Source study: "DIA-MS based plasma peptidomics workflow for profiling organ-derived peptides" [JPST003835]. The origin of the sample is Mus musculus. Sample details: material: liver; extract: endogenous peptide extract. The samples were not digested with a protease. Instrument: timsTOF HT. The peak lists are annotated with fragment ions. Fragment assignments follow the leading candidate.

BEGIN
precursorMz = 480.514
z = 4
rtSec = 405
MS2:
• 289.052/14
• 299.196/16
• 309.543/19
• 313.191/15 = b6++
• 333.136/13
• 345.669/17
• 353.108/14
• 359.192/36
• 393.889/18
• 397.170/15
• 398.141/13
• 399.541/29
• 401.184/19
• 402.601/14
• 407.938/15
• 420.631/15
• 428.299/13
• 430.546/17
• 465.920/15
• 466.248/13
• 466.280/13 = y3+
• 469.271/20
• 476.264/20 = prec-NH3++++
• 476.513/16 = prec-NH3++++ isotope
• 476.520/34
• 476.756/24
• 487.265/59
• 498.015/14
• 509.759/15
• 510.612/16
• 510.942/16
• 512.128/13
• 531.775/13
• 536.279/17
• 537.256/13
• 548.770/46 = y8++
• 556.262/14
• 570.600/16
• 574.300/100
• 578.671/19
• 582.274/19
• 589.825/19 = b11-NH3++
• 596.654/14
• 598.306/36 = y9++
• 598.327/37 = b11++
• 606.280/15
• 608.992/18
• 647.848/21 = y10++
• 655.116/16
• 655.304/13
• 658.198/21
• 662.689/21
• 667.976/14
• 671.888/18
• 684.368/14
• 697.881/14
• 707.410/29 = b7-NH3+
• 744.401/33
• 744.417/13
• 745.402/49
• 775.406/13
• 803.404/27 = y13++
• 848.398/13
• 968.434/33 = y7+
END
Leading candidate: KGKPDVVVKEDEEYKR 90%
Elemental formula: C84H139N23O28
Theoretical neutral mass: 1918.0160 Da
Intensity explained: 23%
Bond coverage: 7 of 15
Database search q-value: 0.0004
From protein: Acetyl-CoA acetyltransferase, mitochondrial (Acat1, Q8QZT1)
Observed mass: 1918.027 Da
Order not fixed by the main ion series: K1-K3, P4-V6, E10-D11, Y14-R16